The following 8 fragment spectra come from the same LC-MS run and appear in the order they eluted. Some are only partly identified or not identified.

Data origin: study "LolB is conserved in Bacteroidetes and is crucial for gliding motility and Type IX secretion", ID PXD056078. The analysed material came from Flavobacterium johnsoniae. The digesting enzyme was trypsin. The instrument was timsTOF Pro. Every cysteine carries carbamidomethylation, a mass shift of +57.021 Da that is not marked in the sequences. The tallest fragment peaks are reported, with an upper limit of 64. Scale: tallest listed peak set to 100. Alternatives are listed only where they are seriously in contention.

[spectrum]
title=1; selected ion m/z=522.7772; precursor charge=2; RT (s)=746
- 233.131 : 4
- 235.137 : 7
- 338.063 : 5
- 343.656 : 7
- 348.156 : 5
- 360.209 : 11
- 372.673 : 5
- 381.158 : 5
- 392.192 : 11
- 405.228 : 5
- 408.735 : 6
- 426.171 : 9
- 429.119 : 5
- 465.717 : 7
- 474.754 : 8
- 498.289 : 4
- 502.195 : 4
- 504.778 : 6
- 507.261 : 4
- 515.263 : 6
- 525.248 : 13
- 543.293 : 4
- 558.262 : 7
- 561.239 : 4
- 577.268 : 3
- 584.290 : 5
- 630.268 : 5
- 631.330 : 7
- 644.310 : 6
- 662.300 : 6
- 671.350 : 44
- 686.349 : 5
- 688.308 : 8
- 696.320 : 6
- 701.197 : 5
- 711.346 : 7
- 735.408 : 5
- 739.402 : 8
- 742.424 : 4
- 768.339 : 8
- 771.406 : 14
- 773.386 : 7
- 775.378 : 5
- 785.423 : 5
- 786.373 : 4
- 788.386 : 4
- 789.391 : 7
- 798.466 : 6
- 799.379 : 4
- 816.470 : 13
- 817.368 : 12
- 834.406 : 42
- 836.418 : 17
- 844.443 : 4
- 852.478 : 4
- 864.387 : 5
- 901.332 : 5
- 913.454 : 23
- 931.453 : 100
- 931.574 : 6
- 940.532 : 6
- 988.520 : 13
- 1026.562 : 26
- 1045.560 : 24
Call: LPYSSNHVK
Confidence: low, 60%
Observed mass: 1043.540 Da
Interpreted peaks:
| m/z | ion |
|---|---|
| 348.156 | internal-PYS |
| 426.171 | internal-SSNH |
| 644.310 | b6-H2O+ |
| 671.350 | y6+ |
| 799.379 | b7+ |
| 817.368 | y7-NH3+ |
| 834.406 | y7+ |
| 913.454 | y8-H2O+ |
| 931.453 | y8+ |

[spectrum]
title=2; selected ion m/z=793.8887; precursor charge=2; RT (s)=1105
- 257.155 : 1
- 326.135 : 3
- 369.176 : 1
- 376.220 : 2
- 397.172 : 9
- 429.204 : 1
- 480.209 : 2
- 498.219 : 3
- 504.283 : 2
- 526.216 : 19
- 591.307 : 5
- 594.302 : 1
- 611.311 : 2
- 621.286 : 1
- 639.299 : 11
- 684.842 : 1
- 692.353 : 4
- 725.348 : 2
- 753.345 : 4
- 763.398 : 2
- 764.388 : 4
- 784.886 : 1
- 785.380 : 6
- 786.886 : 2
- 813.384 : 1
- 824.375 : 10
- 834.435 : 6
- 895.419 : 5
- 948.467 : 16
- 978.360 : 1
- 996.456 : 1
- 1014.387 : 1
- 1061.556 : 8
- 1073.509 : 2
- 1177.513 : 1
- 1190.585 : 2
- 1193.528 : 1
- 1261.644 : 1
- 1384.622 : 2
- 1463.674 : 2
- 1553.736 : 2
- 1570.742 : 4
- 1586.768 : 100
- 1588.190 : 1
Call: no peptide assigned
Observed mass: 1585.763 Da

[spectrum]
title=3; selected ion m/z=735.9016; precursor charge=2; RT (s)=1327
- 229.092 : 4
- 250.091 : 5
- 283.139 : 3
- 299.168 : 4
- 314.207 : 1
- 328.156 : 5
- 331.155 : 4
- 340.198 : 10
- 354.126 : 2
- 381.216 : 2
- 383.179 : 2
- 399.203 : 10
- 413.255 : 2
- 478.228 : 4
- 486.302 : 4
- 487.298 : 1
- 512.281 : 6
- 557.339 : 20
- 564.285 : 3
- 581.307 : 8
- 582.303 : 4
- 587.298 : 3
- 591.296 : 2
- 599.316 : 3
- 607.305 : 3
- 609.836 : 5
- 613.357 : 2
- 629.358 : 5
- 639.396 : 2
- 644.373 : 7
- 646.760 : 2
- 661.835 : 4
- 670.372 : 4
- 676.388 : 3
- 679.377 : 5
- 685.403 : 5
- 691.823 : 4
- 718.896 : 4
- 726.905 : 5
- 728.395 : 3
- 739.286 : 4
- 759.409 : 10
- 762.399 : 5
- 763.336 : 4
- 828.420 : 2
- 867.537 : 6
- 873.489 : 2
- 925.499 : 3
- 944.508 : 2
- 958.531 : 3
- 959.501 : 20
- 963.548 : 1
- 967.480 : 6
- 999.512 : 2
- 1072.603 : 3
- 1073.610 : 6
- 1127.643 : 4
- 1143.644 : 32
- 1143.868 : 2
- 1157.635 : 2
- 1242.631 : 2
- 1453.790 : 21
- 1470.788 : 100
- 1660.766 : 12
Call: no reliable match
Observed mass: 1469.789 Da

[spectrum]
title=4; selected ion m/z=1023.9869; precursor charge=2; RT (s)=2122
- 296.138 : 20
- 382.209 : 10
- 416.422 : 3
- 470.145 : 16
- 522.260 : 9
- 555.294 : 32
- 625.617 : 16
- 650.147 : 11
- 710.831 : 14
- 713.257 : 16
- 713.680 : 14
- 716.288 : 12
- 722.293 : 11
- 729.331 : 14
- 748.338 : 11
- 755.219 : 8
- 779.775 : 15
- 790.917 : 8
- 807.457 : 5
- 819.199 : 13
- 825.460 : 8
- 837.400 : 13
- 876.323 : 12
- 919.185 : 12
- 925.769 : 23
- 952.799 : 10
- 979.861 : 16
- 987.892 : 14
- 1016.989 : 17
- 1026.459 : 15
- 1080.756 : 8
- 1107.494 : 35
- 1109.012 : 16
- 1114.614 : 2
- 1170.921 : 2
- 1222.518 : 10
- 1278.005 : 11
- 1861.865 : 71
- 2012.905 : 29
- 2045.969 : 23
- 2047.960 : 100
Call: none found
Observed mass: 2045.959 Da

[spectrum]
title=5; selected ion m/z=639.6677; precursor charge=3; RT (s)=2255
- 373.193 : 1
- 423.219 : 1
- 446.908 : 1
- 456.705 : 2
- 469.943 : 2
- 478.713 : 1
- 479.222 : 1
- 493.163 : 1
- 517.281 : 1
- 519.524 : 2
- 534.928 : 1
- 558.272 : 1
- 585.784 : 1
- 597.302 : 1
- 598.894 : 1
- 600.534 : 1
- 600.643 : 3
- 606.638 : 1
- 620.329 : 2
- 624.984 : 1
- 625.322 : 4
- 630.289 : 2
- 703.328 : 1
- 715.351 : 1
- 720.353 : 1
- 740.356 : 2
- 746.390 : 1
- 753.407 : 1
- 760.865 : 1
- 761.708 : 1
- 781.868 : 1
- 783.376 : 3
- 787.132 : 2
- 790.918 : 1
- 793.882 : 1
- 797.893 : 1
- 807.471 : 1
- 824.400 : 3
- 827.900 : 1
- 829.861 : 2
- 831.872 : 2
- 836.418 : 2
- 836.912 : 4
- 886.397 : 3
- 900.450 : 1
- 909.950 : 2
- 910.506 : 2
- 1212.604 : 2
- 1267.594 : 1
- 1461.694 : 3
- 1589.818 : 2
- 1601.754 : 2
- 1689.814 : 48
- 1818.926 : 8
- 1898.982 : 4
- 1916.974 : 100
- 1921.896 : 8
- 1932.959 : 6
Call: no confident match
Observed mass: 1915.981 Da

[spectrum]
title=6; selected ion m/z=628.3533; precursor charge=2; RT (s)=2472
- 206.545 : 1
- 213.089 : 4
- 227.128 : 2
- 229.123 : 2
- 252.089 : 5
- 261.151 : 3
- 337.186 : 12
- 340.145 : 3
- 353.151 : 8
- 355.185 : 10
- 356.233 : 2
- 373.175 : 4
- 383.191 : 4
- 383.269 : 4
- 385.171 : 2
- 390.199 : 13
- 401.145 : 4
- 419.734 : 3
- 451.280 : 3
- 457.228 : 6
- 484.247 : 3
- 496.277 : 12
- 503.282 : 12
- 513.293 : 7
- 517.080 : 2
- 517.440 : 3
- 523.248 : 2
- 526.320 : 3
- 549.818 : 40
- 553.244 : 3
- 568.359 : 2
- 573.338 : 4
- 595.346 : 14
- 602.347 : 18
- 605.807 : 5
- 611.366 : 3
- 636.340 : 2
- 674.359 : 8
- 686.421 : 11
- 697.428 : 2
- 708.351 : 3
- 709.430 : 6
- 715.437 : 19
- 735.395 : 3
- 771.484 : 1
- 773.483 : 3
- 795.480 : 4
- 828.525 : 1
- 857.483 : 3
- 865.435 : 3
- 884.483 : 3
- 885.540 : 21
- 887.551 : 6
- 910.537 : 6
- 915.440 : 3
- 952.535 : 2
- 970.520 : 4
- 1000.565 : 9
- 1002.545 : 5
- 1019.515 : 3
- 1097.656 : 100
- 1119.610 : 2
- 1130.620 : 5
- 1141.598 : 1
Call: no confident match
Observed mass: 1254.692 Da

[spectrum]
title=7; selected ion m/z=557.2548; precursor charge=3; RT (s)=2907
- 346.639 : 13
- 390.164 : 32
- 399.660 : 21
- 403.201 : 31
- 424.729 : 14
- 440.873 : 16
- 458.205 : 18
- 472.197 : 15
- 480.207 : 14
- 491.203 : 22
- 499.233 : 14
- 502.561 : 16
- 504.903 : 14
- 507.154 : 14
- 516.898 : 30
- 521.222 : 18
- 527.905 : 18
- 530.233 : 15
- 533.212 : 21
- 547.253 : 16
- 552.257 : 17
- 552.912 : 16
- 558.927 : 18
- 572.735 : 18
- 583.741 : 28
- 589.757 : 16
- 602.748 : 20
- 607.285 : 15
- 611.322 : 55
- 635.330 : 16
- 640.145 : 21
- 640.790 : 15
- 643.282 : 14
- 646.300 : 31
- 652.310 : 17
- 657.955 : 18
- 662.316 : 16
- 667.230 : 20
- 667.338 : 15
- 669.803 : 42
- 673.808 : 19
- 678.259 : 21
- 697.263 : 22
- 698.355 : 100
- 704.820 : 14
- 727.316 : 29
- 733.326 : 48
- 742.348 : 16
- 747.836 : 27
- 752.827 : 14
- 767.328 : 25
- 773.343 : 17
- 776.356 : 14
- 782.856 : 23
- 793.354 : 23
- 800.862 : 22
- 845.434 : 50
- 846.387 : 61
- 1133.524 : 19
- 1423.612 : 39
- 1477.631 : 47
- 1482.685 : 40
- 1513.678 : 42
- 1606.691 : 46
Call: not identified
Observed mass: 1668.743 Da

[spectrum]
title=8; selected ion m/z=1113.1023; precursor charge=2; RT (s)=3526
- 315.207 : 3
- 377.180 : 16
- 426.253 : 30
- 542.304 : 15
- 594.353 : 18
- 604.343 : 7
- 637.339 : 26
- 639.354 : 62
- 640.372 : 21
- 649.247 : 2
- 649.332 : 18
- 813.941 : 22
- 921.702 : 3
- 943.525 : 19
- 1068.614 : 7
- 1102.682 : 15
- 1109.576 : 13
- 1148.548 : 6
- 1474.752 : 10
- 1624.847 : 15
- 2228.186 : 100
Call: no peptide assigned
Observed mass: 2224.190 Da